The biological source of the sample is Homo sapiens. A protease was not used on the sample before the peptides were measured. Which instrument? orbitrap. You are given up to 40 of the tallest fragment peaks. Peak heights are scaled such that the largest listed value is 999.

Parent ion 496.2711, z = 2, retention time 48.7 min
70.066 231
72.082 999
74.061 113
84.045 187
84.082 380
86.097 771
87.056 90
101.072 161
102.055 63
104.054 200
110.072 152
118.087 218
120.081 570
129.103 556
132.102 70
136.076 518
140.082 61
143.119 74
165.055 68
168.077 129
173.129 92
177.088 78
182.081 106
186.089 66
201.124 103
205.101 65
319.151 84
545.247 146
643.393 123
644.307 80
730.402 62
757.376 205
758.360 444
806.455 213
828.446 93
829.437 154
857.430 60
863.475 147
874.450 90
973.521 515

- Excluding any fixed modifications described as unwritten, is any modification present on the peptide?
  No.

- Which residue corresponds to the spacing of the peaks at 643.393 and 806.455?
  For a gap of 163.062, the match is tyrosine (Y), with residue mass 163.063.

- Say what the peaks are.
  [(118.09, "y(1)+ +V"), (643.39, "y(6)+"), (806.46, "y(7)+ +Y"), (863.48, "y(8)+ +G"), (186.09, "b(2)+ +QG"), (874.45, "b(8)+"), (168.08, "b(2)-H2O+"), (545.25, "b(5)-NH3+"), (757.38, "b(7)-H2O+"), (758.36, "b(7)-NH3+"), (857.43, "b(8)-NH3+"), (101.07, "a(1)+"), (72.08, "immonium V"), (84.05, "immonium Q-NH3"), (87.06, "immonium N"), (136.08, "immonium Y")]

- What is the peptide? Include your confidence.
  QGYGRVNVV [99%]

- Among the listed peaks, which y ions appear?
  y1, y6, y7 and y8.

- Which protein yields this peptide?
  LIX1-like protein (LIX1L, Q8IVB5), residues 93 to 101.

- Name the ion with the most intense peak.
  m/z 72.082 is due to immonium V, that is, the immonium ion of valine.

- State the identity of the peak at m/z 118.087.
  m/z 118.087 is labelled y(1)+, which refers to the last residue (V), charge 1+.